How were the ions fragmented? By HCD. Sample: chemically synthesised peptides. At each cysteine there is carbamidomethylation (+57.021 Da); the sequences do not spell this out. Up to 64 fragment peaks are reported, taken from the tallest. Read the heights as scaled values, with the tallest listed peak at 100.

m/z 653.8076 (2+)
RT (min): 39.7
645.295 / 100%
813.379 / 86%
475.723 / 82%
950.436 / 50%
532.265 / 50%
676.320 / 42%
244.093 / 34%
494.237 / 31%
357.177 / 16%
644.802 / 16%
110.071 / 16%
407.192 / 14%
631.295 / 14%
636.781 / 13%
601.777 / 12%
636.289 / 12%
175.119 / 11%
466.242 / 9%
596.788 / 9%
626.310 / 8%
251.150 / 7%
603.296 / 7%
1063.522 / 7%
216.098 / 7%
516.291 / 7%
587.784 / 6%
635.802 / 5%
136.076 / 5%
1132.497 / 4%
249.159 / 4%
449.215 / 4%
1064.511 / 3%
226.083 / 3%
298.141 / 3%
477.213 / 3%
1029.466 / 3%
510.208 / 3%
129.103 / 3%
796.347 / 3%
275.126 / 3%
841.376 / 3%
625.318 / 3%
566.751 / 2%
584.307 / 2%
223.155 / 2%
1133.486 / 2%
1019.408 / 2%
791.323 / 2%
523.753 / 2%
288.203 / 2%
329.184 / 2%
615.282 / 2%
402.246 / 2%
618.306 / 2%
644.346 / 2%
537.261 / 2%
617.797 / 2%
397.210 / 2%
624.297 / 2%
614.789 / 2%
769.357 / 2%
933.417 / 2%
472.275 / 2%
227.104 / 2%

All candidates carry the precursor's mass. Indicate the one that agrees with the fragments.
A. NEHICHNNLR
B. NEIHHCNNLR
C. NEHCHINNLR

Best fit: B

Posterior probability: 99%
Fragment annotation:
645.295,precursor-NH3(2+)
813.379,y(6)
475.723,y(7)(2+)
950.436,y(7)
532.265,y(8)(2+)
676.320,y(5)
244.093,b(2)
494.237,b(4)
357.177,b(3)
644.802,precursor-H2O(2+)
110.071,Imm-H
407.192,y(6)(2+)
631.295,b(5)
175.119,y(1)
466.242,a(4)
596.788,y(9)(2+)
251.150,IH internal
603.296,a(5)
1063.522,y(8)
216.098,a(2)
516.291,y(4)
587.784,y(9)-H2O(2+)
1132.497,b(9)
226.083,b(2)-H2O
477.213,b(4)-NH3
510.208,b(8)(2+)
796.347,y(6)-NH3
275.126,HH internal
566.751,b(9)(2+)
223.155,IH-CO internal
1019.408,b(8)
791.323,b(6)
523.753,y(8)-NH3(2+)
288.203,y(2)
329.184,a(3)
402.246,y(3)
933.417,y(7)-NH3